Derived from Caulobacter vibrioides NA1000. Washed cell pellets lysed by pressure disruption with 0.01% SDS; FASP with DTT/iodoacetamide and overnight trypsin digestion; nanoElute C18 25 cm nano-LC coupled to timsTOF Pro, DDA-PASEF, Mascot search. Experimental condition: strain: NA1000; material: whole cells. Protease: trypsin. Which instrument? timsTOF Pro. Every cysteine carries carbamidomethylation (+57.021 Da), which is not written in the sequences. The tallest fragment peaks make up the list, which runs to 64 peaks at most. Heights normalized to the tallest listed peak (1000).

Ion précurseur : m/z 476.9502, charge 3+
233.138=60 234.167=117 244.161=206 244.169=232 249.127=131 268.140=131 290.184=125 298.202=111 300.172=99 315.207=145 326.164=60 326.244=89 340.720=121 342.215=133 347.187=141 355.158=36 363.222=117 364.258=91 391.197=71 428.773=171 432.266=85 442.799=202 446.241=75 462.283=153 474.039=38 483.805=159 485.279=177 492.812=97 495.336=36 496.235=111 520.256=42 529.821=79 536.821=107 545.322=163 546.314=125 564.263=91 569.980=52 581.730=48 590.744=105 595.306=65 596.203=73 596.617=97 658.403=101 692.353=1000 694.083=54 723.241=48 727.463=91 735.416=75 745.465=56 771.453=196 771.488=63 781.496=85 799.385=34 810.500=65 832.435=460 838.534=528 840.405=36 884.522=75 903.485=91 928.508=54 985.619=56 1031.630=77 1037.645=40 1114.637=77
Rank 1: EFRKPLIVMAPK
P(correct): 99%
Calculated mass: 1427.8323 Da
Bond coverage: 6 of 11
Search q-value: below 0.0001
Source protein: 2-oxoglutarate dehydrogenase E1 component (sucA, A0A0H3C4B5)
Residues: 810-821
Protein's organism: Caulobacter vibrioides
Precursor neutral mass: 1427.829 Da
Order taken from the database: E1-P5, P11-K12
Assignments:
233.138=60 [none] 234.167=117 [none] 244.161=206 [none] 244.169=232 [y2] 249.127=131 [a2] 268.140=131 [none] 290.184=125 [none] 298.202=111 [none] 300.172=99 [none] 315.207=145 [y3] 326.164=60 [none] 326.244=89 [none] 340.720=121 [none] 342.215=133 [none] 347.187=141 [none] 355.158=36 [none] 363.222=117 [none] 364.258=91 [none] 391.197=71 [none] 428.773=171 [none] 432.266=85 [none] 442.799=202 [none] 446.241=75 [y4] 462.283=153 [none] 474.039=38 [none] 483.805=159 [b8-NH3 2+] 485.279=177 [none] 492.812=97 [none] 495.336=36 [none] 496.235=111 [none] 520.256=42 [none] 529.821=79 [none] 536.821=107 [none] 545.322=163 [y5] 546.314=125 [none] 564.263=91 [none] 569.980=52 [none] 581.730=48 [none] 590.744=105 [none] 595.306=65 [none] 596.203=73 [none] 596.617=97 [none] 658.403=101 [y6] 692.353=1000 [none] 694.083=54 [none] 723.241=48 [none] 727.463=91 [none] 735.416=75 [none] 745.465=56 [none] 771.453=196 [b6] 771.488=63 [y7] 781.496=85 [none] 799.385=34 [none] 810.500=65 [none] 832.435=460 [none] 838.534=528 [none] 840.405=36 [none] 884.522=75 [b7] 903.485=91 [none] 928.508=54 [none] 985.619=56 [none] 1031.630=77 [none] 1037.645=40 [none] 1114.637=77 [b9]